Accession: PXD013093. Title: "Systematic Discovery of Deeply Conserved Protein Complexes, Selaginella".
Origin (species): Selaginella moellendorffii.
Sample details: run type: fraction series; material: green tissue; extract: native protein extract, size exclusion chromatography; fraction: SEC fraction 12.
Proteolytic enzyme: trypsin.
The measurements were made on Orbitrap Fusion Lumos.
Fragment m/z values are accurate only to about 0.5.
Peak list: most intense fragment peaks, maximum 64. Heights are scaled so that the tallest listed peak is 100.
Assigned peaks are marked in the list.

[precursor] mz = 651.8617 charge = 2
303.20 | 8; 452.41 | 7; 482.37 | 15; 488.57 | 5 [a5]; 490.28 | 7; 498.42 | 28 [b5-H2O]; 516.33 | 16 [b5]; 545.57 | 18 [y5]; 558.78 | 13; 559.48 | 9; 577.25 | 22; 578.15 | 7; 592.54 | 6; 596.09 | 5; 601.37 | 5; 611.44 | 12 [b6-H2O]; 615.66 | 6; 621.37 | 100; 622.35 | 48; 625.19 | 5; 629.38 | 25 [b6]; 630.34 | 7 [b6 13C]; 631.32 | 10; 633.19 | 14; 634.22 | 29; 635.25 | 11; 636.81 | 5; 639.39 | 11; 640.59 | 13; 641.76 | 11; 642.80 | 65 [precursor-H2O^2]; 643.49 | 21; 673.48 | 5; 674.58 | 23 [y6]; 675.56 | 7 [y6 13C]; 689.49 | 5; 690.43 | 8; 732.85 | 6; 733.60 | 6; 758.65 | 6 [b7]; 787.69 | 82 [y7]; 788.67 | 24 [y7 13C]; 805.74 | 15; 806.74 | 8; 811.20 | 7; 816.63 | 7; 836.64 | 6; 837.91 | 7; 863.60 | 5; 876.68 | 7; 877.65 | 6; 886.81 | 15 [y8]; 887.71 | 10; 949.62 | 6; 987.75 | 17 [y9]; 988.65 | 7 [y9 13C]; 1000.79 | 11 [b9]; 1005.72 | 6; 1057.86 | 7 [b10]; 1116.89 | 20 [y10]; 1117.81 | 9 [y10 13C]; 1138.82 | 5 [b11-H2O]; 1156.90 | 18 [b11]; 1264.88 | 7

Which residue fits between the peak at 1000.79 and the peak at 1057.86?
That is a gap of 57.07, so it matches glycine (G) (residue mass 57.02).

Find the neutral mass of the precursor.
(m/z − 1.00728) × 2 = 1301.709 Da.

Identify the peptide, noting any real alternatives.
SVETVLEELGVK
Estimated confidence: 99%